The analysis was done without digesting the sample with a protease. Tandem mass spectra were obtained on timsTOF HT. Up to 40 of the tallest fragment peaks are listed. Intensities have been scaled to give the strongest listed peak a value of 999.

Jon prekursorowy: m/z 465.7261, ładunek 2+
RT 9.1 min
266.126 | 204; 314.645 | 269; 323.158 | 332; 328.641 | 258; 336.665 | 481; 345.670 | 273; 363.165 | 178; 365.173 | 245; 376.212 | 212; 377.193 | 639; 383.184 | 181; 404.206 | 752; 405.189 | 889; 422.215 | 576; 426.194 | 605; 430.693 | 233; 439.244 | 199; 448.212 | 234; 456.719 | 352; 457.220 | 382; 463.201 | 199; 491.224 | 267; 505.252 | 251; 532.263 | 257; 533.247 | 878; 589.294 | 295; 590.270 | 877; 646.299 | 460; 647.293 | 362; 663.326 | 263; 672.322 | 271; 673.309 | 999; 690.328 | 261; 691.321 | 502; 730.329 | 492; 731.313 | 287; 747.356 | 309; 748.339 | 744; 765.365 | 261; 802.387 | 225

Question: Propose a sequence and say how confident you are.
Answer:
1. QGVHQGTGF, near certain

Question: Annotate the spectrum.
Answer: 646.299 -> y6; 802.387 -> y8; 422.215 -> b4; 765.365 -> b8; 383.184 -> b8^2; 363.165 -> y4-18; 491.224 -> y5-18; 314.645 -> y6-18^2; 404.206 -> b4-18; 405.189 -> b4-17; 532.263 -> b5-18; 533.247 -> b5-17; 590.270 -> b6-17; 690.328 -> b7-18; 691.321 -> b7-17; 345.670 -> b7-18^2; 747.356 -> b8-18; 748.339 -> b8-17; 456.719 -> parent-18^2; 266.126 -> internal HQ; 457.220 -> parent-18^2 M+1

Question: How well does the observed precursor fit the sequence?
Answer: Computed m/z 465.7250, giving +2.3 ppm error.

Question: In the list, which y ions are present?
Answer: y6 and y8.

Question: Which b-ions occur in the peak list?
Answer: b4 and b8.